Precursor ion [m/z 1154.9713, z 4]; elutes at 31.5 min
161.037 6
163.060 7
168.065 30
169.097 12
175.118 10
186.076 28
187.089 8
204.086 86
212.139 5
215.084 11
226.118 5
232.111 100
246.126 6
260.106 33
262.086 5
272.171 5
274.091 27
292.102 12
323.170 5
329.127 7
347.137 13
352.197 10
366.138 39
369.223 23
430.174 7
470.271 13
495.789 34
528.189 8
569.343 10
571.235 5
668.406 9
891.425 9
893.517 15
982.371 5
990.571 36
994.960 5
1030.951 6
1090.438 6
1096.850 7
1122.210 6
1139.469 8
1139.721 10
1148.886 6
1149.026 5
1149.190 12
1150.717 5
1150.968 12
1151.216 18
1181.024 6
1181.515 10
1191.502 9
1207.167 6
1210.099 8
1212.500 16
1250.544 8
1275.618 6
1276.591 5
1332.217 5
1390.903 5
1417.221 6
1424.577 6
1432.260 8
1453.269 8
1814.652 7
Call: C[Carbamidomethyl]VSTNM[Oxidation]C[Carbamidomethyl]IPASFHC[Carbamidomethyl]DEESDC[Carbamidomethyl]PDRSDEFGC[Carbamidomethyl]M[Oxidation]PPQVVTPPR 90%
Formula: C187H286N54O69S7
Precursor mass error: -0.3 ppm
Share of listed intensity explained: 50%
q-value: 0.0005
Measured neutral mass: 4615.856 Da
Order taken from the database: C1-V2, T4-I8, P9-D19, C20-D22, R23-M30, P32-Q33
Ion assignments: 169.10 -> PA internal, 175.12 -> y1, 226.12 -> PQ internal, 232.11 -> a2, 260.11 -> b2, 262.09 -> NM[Oxidation] internal, 272.17 -> y2, 323.17 -> PPQ internal, 329.13 -> b3-18, 347.14 -> b3, 352.20 -> y3-17, 369.22 -> y3, 430.17 -> b4-18, 470.27 -> y4, 495.79 -> y9^2, 569.34 -> y5, 668.41 -> y6, 893.52 -> y8, 982.37 -> b8, 990.57 -> y9, 994.96 -> y17^2, 1149.03 -> y20-64^2, 1150.72 -> parent-17^4, 1150.97 -> parent-17^4 isotope, 1151.22 -> parent-17^4 2nd isotope, 1181.02 -> y20^2, 1212.50 -> y31^3, 1453.27 -> y37^3

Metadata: The sample was digested using trypsin. The fragmentation method was HCD.